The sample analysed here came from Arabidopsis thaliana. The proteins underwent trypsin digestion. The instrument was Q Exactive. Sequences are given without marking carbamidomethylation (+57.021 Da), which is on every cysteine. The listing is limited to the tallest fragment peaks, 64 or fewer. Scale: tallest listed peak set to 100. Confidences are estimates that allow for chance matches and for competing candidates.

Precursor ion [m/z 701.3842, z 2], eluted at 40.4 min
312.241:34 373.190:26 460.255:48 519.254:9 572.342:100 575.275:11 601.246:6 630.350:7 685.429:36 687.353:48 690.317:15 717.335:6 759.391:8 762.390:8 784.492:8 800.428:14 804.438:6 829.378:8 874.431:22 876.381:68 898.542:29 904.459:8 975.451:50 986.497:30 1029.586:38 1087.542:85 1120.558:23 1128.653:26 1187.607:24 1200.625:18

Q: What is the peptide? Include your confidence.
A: SWVMNVIPTINK (almost certain)

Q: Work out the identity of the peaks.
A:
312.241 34 n/a
373.190 26 b(3)
460.255 48 n/a
519.254 9 n/a
572.342 100 y(5)
575.275 11 n/a
601.246 6 b(5)-NH3
630.350 7 n/a
685.429 36 y(6)
687.353 48 n/a
690.317 15 n/a
717.335 6 b(6)
759.391 8 n/a
762.390 8 n/a
784.492 8 y(7)
800.428 14 n/a
804.438 6 n/a
829.378 8 n/a
874.431 22 n/a
876.381 68 n/a
898.542 29 y(8)
904.459 8 n/a
975.451 50 n/a
986.497 30 n/a
1029.586 38 y(9)
1087.542 85 n/a
1120.558 23 n/a
1128.653 26 y(10)
1187.607 24 n/a
1200.625 18 n/a

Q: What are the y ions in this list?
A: y5, y6, y7, y8, y9 and y10.